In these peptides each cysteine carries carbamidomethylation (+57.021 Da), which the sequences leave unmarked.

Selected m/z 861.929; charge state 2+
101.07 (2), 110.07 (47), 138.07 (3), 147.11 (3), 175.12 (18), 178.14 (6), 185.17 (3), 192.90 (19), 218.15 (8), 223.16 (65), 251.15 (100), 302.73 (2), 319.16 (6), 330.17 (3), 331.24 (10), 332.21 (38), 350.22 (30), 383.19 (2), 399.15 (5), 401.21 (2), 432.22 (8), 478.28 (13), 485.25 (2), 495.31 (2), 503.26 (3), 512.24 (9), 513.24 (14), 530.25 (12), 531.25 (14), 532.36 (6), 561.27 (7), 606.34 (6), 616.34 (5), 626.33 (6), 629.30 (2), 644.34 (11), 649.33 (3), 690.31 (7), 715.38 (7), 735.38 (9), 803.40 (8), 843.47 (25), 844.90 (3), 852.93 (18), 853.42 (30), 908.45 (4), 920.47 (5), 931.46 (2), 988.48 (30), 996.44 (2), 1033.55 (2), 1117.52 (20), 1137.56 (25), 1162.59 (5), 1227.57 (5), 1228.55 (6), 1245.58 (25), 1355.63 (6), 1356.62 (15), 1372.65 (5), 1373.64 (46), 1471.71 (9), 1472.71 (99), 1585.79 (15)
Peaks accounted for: 175.12 is y1; 432.22 is y3; 561.27 is y4; 690.31 is y5; 803.40 is y6; 931.46 is y7; 988.48 is y8; 1117.52 is y9; 1245.58 is y10; 1373.64 is y11; 1472.71 is y12; 1585.79 is y13; 251.15 is b2; 350.22 is b3; 478.28 is b4; 606.34 is b5; 735.38 is b6; 920.47 is b8; 1033.55 is b9; 1162.59 is b10; 1227.57 is y10-H2O; 1228.55 is y10-NH3; 1355.63 is y11-H2O; 1356.62 is y11-NH3; 332.21 is b3-H2O; 223.16 is a2; 852.93 is precursor-H2O(2+); 853.42 is precursor-NH3(2+); 101.07 is Q immonium; 110.07 is H immonium
Best match: HLVQQEGQLEQ(deam)QER
Probability: 0.95
Mods: deamidation on Q11; Chemical formula: C71H115N23O27; Share of listed intensity explained: 74%; Bonds covered: 12 of 13; Protein: Involucrin (IVL, P07476); Residues the ladder does not order: Q12-E13

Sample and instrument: Species: Homo sapiens. Recorded for this sample: material: saliva; clinical group: healthy. Protease for the digest: trypsin. The method of fragmentation was HCD.